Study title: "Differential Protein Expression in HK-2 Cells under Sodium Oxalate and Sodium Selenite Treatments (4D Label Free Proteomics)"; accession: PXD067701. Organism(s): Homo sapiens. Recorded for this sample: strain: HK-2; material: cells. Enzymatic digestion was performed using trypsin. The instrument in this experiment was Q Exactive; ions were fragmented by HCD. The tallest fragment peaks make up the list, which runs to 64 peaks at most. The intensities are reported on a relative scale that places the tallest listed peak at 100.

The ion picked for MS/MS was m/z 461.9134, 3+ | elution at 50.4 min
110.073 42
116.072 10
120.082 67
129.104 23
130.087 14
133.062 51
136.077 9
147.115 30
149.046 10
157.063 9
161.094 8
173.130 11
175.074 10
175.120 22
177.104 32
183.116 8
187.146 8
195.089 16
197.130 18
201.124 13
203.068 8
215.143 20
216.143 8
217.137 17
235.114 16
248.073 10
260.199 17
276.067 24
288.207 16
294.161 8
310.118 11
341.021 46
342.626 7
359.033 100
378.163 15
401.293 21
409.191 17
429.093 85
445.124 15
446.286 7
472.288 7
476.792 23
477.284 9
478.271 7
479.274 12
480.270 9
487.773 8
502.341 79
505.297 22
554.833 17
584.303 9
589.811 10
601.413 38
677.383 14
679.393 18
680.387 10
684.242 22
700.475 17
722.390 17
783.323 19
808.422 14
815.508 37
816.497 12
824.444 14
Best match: DC(+57.02)VGHDVVTLLR
Match probability: 99%
Theoretical neutral mass: 1382.6976 Da; Matched intensity: 33%; Bonds covered: 10 of 11; Taxon: Homo sapiens; Measured neutral mass: 1382.718 Da; Termini: one end was not made by the enzyme
Fragment annotation:
110.073: immonium H
175.120: y1
248.073: a2
276.067: b2
288.207: y2
294.161: internal VGH
310.118: internal GHD
342.626: b6++
401.293: y3
476.792: y8++
502.341: y4
505.297: y9++
554.833: y10++
601.413: y5
684.242: b6
700.475: y6
783.323: b7
815.508: y7